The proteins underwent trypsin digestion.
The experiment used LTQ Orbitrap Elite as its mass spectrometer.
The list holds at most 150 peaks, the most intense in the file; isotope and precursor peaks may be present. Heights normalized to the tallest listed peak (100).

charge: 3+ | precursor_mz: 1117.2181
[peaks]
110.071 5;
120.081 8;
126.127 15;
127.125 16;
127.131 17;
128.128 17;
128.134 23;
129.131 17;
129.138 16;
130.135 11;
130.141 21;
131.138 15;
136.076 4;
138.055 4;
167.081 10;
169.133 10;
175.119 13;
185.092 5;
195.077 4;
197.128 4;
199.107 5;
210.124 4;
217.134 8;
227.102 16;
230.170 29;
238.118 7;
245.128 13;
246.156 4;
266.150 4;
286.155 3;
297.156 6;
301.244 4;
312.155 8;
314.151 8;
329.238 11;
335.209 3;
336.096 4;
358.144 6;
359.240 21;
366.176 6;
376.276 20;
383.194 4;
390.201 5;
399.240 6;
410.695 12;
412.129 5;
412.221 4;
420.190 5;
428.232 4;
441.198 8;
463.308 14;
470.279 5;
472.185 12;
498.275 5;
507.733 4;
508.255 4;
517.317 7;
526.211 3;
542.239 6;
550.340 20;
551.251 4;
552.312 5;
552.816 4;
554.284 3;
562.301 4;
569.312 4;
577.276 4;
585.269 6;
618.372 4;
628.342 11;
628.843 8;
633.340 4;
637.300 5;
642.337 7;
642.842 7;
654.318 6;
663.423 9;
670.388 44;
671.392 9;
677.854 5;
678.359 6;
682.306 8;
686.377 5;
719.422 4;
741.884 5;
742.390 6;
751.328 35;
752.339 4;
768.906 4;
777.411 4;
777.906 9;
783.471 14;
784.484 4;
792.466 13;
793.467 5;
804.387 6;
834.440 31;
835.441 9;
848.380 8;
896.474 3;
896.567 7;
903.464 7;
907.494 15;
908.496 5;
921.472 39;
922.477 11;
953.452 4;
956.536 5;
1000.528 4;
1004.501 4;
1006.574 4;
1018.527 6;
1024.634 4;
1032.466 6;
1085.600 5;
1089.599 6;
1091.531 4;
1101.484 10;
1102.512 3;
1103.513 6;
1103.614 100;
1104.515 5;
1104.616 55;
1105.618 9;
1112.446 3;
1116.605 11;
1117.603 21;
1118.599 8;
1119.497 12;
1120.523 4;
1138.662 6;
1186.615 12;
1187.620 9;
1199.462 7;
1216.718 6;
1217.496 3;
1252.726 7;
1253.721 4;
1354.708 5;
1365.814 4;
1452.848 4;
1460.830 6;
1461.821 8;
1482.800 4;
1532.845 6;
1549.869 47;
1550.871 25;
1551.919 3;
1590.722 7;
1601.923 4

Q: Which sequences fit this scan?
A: [TMT6plex]-VSTTTDSPVS[Phospho]PAQAAS[Phospho]PFIPVDELSSK[TMT6plex]
Assignment confidence: 99%

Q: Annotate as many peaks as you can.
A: y1 = 376.28; y2 = 463.31; y3 = 550.34; y4 = 663.42; y5 = 792.47; y6 = 907.49; y8 = 1103.61; y8^2+ = 552.31; y11 = 1460.83; b1 = 329.24; b3 = 517.32; b4 = 618.37; b6 = 834.44; b7 = 921.47; b8 = 1018.53; y8-H2O = 1085.60; b7-H2O = 903.46; b10-H3PO4 = 1186.62; b12-H3PO4 = 1354.71; a1 = 301.24; internal PAQ = 297.16; internal PVD = 312.16; internal S[Phospho]PA = 336.10; internal S[Phospho]PF = 412.13; internal PVDE = 441.20; internal PVDEL = 554.28; imm F = 120.08; whole tag = 230.17; reporter = 126.13; reporter = 127.13; reporter = 127.13; reporter = 128.13; reporter = 128.13; reporter = 129.13; reporter = 129.14; reporter = 130.14; reporter = 130.14; reporter = 131.14; y8^2+ isotope = 552.82; y5 isotope = 793.47; b6 isotope = 835.44; y6 isotope = 908.50; b7 isotope = 922.48; y8 isotope = 1104.62; y8 2nd isotope = 1105.62; b10-H3PO4 isotope = 1187.62; y11 isotope = 1461.82

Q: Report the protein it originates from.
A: P2R1A-PPP2R2A-interacting phosphatase regulator 1 (Pabir1, Q6AYT4), residues 260 to 286.

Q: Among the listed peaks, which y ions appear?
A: y1, y2, y3, y4, y5, y6, y8 and y11.